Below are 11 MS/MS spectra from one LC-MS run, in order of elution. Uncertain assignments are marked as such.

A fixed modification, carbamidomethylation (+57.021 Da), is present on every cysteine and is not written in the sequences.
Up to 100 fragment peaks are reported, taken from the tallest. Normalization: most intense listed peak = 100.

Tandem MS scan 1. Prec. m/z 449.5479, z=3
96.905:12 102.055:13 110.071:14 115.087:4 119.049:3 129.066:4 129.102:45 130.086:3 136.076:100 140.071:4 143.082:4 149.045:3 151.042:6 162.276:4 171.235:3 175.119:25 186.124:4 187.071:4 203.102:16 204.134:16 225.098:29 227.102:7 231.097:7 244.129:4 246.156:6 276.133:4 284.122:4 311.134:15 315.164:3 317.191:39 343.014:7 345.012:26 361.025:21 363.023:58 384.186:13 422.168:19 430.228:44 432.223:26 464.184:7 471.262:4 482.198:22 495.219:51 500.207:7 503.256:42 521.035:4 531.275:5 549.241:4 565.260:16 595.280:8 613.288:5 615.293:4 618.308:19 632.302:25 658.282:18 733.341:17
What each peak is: 175.12 (y1), 246.16 (y2), 317.19 (y3), 432.22 (y4), 503.26 (y5), 632.30 (y6), 733.34 (y7), 225.10 (b2), 500.21 (b5), 613.29 (b6), 482.20 (b5-H2O), 595.28 (b6-H2O), 102.06 (imm. E), 110.07 (imm. H)
Assignment: SHSSTITEADAAR via the M+1 peak, 99%
Modifications: none | Chemical formula: C53H88N18O23 | Backbone bonds with an ion: 9 of 12 | Residues whose order the peaks leave open: S1-H2, S3-T5

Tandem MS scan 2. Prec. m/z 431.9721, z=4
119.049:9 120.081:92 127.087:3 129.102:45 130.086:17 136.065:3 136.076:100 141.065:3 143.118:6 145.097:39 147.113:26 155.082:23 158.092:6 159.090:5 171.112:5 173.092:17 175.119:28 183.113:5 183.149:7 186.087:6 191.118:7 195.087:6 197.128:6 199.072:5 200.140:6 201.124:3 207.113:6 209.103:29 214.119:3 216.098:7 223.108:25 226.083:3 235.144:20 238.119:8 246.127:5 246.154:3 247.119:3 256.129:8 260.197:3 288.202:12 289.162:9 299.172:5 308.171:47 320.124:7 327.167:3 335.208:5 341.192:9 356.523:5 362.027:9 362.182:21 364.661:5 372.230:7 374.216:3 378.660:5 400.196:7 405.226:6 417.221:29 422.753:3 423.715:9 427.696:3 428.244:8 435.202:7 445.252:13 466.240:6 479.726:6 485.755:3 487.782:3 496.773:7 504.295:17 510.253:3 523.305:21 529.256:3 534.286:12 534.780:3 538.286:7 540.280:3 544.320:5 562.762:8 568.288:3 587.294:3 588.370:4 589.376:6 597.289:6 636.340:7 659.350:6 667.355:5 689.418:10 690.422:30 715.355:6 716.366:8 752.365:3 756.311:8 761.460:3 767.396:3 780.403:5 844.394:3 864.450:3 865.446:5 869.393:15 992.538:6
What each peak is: 147.11 (y1), 341.19 (y3), 587.29 (y5), 715.36 (y6), 844.39 (y7), 479.73 (y8++), 529.26 (y9++), 209.10 (b2), 308.17 (b3), 405.23 (b4), 504.30 (b5), 667.36 (b6), 129.10 (y1-H2O), 130.09 (y1-NH3), 780.40 (y7-CH4SO), 136.08 (imm. Y)
Assignment: AHVPVYVNEQM[+15.9949]VGHK via the M+1 peak, 99%
Modifications: oxidation on M11 | Chemical formula: C76H118N22O22S | Backbone bonds with an ion: 11 of 14 | Residues whose order the peaks leave open: A1-H2, M11-V12, G13-H14

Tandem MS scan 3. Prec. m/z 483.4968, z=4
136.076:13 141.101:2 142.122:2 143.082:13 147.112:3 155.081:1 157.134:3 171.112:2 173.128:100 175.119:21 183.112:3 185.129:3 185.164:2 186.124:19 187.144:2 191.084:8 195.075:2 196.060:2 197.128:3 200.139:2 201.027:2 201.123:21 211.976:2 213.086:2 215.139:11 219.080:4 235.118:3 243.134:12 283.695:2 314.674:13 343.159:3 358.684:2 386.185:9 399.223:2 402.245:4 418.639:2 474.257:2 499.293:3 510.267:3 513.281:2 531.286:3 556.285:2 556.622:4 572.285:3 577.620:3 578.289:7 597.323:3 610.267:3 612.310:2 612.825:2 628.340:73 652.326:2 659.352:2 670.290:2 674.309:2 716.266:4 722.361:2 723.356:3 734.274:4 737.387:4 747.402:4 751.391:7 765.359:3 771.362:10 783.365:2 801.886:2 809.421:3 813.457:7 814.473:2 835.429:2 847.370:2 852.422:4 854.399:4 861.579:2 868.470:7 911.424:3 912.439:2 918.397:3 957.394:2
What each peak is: 175.12 (y1), 402.25 (y3), 531.29 (y4), 628.34 (y5), 314.67 (y5++), 813.46 (y7), 499.29 (y9++), 577.62 (y15+++), 201.12 (b2), 765.36 (b14++), 513.28 (y4-H2O), 183.11 (b2-H2O), 173.13 (a2), 157.13 (int(LA-CO)), 185.13 (int(LA)), 186.12 (int(GK)), 215.14 (int(IE-CO)), 243.13 (int(IE))
Assignment: SIEM[+15.9949]GRD[+14.0157]DLAGKPENIR, 15%; alternatively SIEM[+15.9949]GRDD[+14.0157]LAGKPENIR, 15%; alternatively SIEM[+15.9949]GR[+14.0157]DDLAGKPENIR, 5%; alternatively SIE[+14.0157]M[+15.9949]GRDDLAGKPENIR, 5%; alternatively something unlisted, 60%
Localization is not certain.

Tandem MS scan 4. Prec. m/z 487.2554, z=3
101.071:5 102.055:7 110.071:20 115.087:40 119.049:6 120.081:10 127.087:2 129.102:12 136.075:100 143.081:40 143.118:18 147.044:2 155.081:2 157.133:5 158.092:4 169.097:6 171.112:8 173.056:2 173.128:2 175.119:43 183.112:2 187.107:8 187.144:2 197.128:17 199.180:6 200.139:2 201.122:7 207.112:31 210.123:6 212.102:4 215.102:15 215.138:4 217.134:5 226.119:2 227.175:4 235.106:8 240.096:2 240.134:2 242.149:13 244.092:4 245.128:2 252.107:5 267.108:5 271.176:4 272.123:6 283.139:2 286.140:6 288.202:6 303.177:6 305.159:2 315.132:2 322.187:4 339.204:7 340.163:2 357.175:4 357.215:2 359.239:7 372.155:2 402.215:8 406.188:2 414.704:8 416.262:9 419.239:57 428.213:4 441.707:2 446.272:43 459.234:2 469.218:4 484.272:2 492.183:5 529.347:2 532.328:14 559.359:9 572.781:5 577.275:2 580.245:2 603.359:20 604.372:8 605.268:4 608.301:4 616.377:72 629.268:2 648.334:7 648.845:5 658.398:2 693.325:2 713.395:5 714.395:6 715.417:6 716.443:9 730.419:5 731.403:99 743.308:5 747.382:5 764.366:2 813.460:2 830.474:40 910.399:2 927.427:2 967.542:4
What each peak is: 175.12 (y1), 322.19 (y2), 419.24 (y3), 210.12 (y3++), 532.33 (y4), 603.36 (y5), 716.44 (y6), 830.47 (y7), 967.54 (y8), 484.27 (y8++), 648.33 (y11++), 235.11 (b2), 629.27 (b5), 315.13 (b5++), 743.31 (b6), 372.16 (b6++), 927.43 (b8), 158.09 (y1-NH3), 305.16 (y2-NH3), 402.22 (y3-NH3), 813.46 (y7-NH3), 910.40 (b8-NH3), 207.11 (a2), 101.07 (imm. Q), 102.06 (imm. E), 110.07 (imm. H), 120.08 (imm. F), 136.08 (imm. Y)
Assignment: YAQEHNLAIPFR via the M+1 peak, 99%
Modifications: none | Chemical formula: C67H99N19O18 | Backbone bonds with an ion: 10 of 11 | Residues whose order the peaks leave open: Q3-E4

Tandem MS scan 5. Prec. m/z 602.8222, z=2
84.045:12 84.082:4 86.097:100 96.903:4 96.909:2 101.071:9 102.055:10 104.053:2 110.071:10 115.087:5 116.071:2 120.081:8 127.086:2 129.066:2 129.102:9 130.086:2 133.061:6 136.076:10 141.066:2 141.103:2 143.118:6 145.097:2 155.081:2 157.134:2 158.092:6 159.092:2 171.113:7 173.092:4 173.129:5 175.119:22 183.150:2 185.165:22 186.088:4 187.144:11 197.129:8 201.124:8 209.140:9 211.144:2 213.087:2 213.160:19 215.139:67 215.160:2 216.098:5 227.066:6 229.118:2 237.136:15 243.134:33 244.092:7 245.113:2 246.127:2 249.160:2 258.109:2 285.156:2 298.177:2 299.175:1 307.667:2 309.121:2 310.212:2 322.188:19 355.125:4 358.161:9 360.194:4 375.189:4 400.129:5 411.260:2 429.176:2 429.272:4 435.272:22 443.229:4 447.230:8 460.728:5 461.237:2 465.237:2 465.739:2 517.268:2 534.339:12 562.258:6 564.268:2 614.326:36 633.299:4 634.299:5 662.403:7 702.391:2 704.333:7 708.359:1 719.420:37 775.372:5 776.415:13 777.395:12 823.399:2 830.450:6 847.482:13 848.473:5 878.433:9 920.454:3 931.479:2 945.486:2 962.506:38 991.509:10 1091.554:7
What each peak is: 175.12 (y1), 322.19 (y2), 435.27 (y3), 534.34 (y4), 662.40 (y5), 719.42 (y6), 847.48 (y7), 962.51 (y8), 1091.55 (y9), 243.13 (b2), 358.16 (b3), 158.09 (y1-NH3), 702.39 (y6-NH3), 830.45 (y7-NH3), 945.49 (y8-NH3), 215.14 (a2), 185.17 (int(VL-CO)), 186.09 (int(QG)), 213.16 (int(VL)), 216.10 (int(DQ-CO)), 244.09 (int(DQ)), 285.16 (int(GQV)), 429.18 (int(DQGQ)), 84.05 (imm. E-H2O), 86.10 (imm. L/I), 101.07 (imm. Q), 102.06 (imm. E), 120.08 (imm. F)
Assignment: LEDQGQVLFR, 99%
Modifications: none | Chemical formula: C53H85N15O17 | Backbone bonds with an ion: 9 of 9 | Residues whose order the peaks leave open: none

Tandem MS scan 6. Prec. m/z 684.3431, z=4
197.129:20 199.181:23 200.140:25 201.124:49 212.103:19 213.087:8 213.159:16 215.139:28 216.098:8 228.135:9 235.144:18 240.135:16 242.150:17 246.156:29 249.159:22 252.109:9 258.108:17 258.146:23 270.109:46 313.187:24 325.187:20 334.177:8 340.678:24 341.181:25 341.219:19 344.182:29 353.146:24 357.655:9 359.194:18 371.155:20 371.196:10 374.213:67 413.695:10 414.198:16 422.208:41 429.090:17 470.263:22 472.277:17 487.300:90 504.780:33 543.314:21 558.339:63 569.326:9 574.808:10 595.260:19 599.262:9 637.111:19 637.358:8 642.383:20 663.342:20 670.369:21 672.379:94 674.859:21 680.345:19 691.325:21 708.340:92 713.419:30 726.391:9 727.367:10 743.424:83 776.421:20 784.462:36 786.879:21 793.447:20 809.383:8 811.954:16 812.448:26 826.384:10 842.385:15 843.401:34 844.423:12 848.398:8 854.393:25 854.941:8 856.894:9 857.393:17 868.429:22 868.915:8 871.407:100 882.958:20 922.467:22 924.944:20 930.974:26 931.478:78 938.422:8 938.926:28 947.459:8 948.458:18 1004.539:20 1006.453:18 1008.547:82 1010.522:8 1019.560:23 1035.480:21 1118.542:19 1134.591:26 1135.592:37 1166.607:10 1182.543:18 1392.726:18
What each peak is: 246.16 (y2), 374.21 (y3), 487.30 (y4), 558.34 (y5), 672.38 (y6), 743.42 (y7), 1019.56 (y9), 1134.59 (y10), 930.97 (y17++), 868.43 (y23+++), 595.26 (b6), 708.34 (b7), 871.41 (b8), 856.89 (b16++), 938.42 (b17++), 470.26 (y4-NH3), 726.39 (y7-NH3), 922.47 (y17-NH3++), 691.33 (b7-NH3), 854.39 (b8-NH3), 848.40 (b16-NH3++), 680.35 (a7), 270.11 (int(PGD)), 313.19 (int(ALQ)), 371.16 (int(PGDT)), 857.39 (b16++ isotope), 931.48 (y17++ isotope), 938.93 (b17++ isotope), 1135.59 (y10 isotope)
Assignment: GAQSHNLYPGDTVEKDYIANALQAR via the M+3 peak, 99%
Modifications: none | Chemical formula: C118H183N35O40 | Backbone bonds with an ion: 13 of 24 | Residues whose order the peaks leave open: G1-A2, Q3-N6, P9-K15, A24-R25

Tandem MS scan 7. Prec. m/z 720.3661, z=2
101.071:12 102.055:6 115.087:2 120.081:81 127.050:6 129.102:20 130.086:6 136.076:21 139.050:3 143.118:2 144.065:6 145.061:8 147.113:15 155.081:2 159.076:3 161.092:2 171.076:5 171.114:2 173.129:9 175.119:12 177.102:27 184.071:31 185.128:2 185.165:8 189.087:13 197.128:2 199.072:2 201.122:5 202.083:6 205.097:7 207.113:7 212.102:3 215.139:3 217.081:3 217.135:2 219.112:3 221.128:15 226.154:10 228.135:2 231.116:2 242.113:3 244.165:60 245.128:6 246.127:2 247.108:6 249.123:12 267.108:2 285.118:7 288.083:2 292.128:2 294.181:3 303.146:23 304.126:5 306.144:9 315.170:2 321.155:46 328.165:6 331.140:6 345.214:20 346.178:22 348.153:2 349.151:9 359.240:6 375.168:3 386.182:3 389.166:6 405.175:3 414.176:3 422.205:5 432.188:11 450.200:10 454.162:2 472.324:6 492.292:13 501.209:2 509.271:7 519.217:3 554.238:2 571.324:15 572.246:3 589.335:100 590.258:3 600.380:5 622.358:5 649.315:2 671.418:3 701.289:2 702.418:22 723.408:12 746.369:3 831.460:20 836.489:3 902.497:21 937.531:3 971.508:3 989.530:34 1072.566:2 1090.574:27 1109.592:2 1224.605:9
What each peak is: 147.11 (y1), 244.17 (y2), 345.21 (y3), 589.34 (y5), 702.42 (y6), 831.46 (y7), 902.50 (y8), 989.53 (y9), 1090.57 (y10), 145.06 (b2), 202.08 (b3), 349.15 (b4), 450.20 (b5), 129.10 (y1-H2O), 130.09 (y1-NH3), 226.15 (y2-H2O), 571.32 (y5-H2O), 1072.57 (y10-H2O), 127.05 (b2-H2O), 184.07 (b3-H2O), 331.14 (b4-H2O), 432.19 (b5-H2O), 519.22 (b6-H2O), 590.26 (b7-H2O), 321.16 (a4), 422.21 (a5), 159.08 (int(SA)), 161.09 (int(TS-CO)), 171.08 (int(TS-H2O)), 177.10 (int(GF-CO)), 189.09 (int(TS)), 205.10 (int(GF)), 217.14 (int(PF-CO)), 221.13 (int(FT-CO)), 245.13 (int(PF)), 249.12 (int(FT)), 292.13 (int(SGF)), 306.14 (int(GFT)), 328.17 (int(PFT-H2O)), 346.18 (int(PFT)), 389.17 (int(TSAE)), 102.06 (imm. E), 120.08 (imm. F)
Assignment: GSGFTSAEIPFTPK via the M+1 peak, 99%
Modifications: none | Chemical formula: C66H99N15O21 | Backbone bonds with an ion: 11 of 13 | Residues whose order the peaks leave open: G1-S2, P10-F11

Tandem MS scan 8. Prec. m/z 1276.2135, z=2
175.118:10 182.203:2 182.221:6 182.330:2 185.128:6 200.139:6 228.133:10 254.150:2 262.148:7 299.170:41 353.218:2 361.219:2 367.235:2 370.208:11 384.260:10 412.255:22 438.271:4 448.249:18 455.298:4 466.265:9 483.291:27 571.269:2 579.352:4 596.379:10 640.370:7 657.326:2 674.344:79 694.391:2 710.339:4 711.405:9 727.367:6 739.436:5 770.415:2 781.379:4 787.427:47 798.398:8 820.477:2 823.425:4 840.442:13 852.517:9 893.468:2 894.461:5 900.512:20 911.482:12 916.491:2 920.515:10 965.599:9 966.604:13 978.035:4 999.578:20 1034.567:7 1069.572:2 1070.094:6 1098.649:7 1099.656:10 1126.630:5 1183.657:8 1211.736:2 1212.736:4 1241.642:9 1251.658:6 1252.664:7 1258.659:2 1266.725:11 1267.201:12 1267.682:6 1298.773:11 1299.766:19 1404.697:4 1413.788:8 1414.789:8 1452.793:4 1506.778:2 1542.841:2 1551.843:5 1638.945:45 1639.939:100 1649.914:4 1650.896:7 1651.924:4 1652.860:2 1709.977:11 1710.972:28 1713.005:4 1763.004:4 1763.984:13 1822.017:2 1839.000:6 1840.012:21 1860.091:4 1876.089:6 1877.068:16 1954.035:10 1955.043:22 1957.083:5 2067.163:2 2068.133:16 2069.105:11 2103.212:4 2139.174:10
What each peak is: 175.12 (y1), 262.15 (y2), 361.22 (y3), 448.25 (y4), 674.34 (y6), 787.43 (y7), 900.51 (y8), 999.58 (y9), 1098.65 (y10), 1211.74 (y11), 1298.77 (y12), 1413.79 (y13), 1638.95 (y15), 1709.98 (y16), 1839.00 (y17), 1954.04 (y18), 2067.16 (y19), 1069.57 (y20++), 185.13 (b2), 299.17 (b3), 412.26 (b4), 483.29 (b5), 596.38 (b6), 711.41 (b7), 840.44 (b8), 911.48 (b9), 1251.66 (b12), 1649.91 (b16), 1763.00 (b17), 1876.09 (b18), 657.33 (y6-NH3), 770.42 (y7-NH3), 1822.02 (y17-NH3), 466.27 (b5-NH3), 579.35 (b6-NH3), 823.43 (b8-NH3), 893.47 (b9-H2O), 894.46 (b9-NH3), 384.26 (a4), 455.30 (a5), 200.14 (int(IN-CO)), 228.13 (int(IN)), 1099.66 (y10 isotope), 1212.74 (y11 isotope), 1252.66 (b12 isotope), 1299.77 (y12 isotope), 1414.79 (y13 isotope), 1639.94 (y15 isotope), 1710.97 (y16 isotope), 1840.01 (y17 isotope), 1955.04 (y18 isotope)
Assignment: AINIALDEAPKDSLVVILPESVSR via the M+2 peak, 99%
Modifications: none | Chemical formula: C113H193N29O37 | Backbone bonds with an ion: 20 of 23 | Residues whose order the peaks leave open: A1-I2, P10-K11, P19-E20

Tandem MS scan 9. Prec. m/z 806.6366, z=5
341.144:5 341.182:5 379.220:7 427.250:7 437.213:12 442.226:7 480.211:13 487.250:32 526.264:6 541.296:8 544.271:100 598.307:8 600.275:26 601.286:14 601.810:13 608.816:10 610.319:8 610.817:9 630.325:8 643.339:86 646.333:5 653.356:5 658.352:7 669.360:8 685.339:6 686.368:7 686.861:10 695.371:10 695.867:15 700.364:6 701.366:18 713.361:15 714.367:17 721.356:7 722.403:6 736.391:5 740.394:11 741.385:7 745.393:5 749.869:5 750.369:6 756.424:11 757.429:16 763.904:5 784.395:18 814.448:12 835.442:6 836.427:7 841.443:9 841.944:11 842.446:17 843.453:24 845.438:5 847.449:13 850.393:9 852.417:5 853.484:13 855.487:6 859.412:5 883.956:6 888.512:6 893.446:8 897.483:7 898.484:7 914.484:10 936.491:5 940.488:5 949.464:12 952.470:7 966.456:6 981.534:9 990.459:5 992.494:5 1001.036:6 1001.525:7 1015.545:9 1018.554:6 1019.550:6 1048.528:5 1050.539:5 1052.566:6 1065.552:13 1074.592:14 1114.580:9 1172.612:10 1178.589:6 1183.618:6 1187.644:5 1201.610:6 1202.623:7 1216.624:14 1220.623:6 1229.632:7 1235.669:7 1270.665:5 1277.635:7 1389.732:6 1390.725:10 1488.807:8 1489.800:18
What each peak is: 487.25 (y5), 544.27 (y6), 643.34 (y7), 756.42 (y8), 843.45 (y9), 914.48 (y10), 1015.55 (y11), 1229.63 (y13), 936.49 (y19++), 1172.61 (y24++), 847.45 (y26+++), 855.49 (b8), 1018.55 (b9), 610.32 (b11++), 1389.73 (b13), 695.37 (b13++), 1488.81 (b14), 526.26 (y6-H2O), 1001.53 (b9-NH3), 1201.61 (b11-H2O), 601.81 (b11-NH3++), 658.35 (b12-NH3++), 686.37 (b13-H2O++), 686.86 (b13-NH3++), 736.39 (b14-NH3++), 341.14 (int(GPDA)), 341.18 (int(PVGS)), 442.23 (int(PVGST)), 541.30 (int(PVGSTV)), 610.82 (b11++ isotope), 695.87 (b13++ isotope), 757.43 (y8 isotope), 1019.55 (b9 isotope), 1202.62 (b11-H2O isotope), 1390.73 (b13 isotope), 1489.80 (b14 isotope)
Assignment: VLNGLKETYNSLGVPVGSTVQAIQAMKDVTASLVGPDAGK via the M+1 peak, 85%; alternatively something unlisted, 15%
Modifications: none | Chemical formula: C176H295N47O58S | Backbone bonds with an ion: 15 of 39 | Residues whose order the peaks leave open: V1-T8, N10-S11, L12-G13, P15-V16, G17-Q21, A22-K27, D28-V29, P36-K40

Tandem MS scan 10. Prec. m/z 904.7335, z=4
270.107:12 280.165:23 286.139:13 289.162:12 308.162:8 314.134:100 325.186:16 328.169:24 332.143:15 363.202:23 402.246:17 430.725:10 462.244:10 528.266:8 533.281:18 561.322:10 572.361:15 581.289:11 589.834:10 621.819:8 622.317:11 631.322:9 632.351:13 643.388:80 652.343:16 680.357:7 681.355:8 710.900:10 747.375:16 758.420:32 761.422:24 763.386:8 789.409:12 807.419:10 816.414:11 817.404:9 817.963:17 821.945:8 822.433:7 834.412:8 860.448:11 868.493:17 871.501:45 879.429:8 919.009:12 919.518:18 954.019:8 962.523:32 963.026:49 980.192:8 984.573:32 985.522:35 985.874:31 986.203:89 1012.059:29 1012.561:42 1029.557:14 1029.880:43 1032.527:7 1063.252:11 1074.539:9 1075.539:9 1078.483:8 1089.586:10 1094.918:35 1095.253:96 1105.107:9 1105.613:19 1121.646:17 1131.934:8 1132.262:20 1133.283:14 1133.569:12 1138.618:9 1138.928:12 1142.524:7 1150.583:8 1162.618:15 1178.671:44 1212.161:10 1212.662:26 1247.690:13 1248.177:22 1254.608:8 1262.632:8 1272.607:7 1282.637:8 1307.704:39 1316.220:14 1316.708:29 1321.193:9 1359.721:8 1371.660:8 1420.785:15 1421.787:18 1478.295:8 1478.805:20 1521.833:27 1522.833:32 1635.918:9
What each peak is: 289.16 (y2), 402.25 (y3), 572.36 (y5), 643.39 (y6), 758.42 (y7), 871.50 (y8), 984.57 (y9), 1121.65 (y10), 561.32 (y10++), 1178.67 (y11), 589.83 (y11++), 1063.25 (y30+++), 821.95 (y31++++), 1138.62 (y32+++), 332.14 (b3), 528.27 (b5), 314.13 (b3-H2O), 286.14 (int(AVD))
Assignment: TTEPVM[+15.9949]PN[+0.9840]VHAVDSVVSTTITLKGHLLDAGIINR, 15%; alternatively TTEPVM[+15.9949]PNVHAVDSVVSTTITLKGHLLDAGIINR via the M+1 peak, 15%; alternatively something unlisted, 70%
A deamidated peptide is hard to tell from a heavier isotope of the unmodified one.

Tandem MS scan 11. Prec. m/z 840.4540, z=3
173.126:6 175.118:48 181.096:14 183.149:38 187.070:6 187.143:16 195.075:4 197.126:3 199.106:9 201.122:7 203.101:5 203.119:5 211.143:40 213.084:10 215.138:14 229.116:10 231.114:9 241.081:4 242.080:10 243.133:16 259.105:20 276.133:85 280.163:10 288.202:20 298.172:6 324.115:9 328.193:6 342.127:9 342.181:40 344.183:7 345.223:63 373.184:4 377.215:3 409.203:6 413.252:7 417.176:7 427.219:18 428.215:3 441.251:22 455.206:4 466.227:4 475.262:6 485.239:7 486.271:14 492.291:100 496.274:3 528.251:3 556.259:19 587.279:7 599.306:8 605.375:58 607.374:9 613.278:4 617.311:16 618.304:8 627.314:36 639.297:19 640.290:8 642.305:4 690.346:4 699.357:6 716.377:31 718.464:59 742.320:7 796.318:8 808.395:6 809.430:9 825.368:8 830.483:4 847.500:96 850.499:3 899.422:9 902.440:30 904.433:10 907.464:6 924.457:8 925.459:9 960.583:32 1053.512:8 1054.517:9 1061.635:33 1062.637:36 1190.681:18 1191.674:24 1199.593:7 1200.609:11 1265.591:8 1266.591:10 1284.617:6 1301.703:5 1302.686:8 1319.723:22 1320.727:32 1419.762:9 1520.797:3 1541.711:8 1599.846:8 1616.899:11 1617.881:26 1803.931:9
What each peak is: 175.12 (y1), 288.20 (y2), 345.22 (y3), 492.29 (y4), 605.38 (y5), 718.46 (y6), 847.50 (y7), 960.58 (y8), 1061.64 (y9), 1190.68 (y10), 1319.72 (y11), 276.13 (b2), 373.18 (b3), 486.27 (b4), 617.31 (b5), 716.38 (b6), 902.44 (b8), 328.19 (y3-NH3), 475.26 (y4-NH3), 1301.70 (y11-H2O), 1302.69 (y11-NH3), 1599.85 (y14-NH3), 259.11 (b2-NH3), 699.36 (b6-NH3), 1541.71 (b14-NH3), 173.13 (int(TV-CO)), 181.10 (int(PT-H2O)), 183.15 (int(PI-CO)), 187.07 (int(GE)), 187.14 (int(TI-CO)), 197.13 (int(TI-H2O)), 199.11 (int(PT)), 201.12 (int(TV)), 203.12 (int(MV-CO)), 211.14 (int(PI)), 215.14 (int(TI)), 229.12 (int(VQ[+0.9840])), 231.11 (int(MV)), 243.13 (int(IE)), 280.16 (int(PTV-H2O)), 298.17 (int(PTV)), 342.18 (int(PIM)), 344.18 (int(ETI)), 417.18 (int(MVGE)), 427.22 (int(EPTV)), 441.25 (int(PIMV)), 556.26 (int(PTVQ[+0.9840]E)), 627.31 (int(PIMVGE)), 1062.64 (y9 isotope), 1191.67 (y10 isotope), 1320.73 (y11 isotope)
Assignment: FQPIMVGEPTVQ[+0.9840]ETIEILFGLR via the M+1 peak, 85%; alternatively something unlisted, 15%
Modifications: deamidation on Q12 | Chemical formula: C116H184N26O34S | Backbone bonds with an ion: 17 of 21 | Residues whose order the peaks leave open: F1-Q2, G7-E8, P9-V11

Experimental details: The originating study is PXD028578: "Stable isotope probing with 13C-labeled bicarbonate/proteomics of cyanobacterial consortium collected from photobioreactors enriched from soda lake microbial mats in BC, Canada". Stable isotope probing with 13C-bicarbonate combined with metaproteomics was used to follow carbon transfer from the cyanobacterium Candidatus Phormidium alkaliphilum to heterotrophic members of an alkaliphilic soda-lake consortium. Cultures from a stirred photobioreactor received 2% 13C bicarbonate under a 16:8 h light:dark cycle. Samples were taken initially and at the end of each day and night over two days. The sample: organism: cyanobacterial consortium (Candidatus Phormidium alkaliphilum with heterotrophic bacteria); material: cell pellet; treatment: 13C-bicarbonate (2% 13C); setting: stirred photobioreactor, 16:8 h light:dark. Protein digestion was performed with trypsin. The mass spectrometer used was Q Exactive, with HCD as the fragmentation method.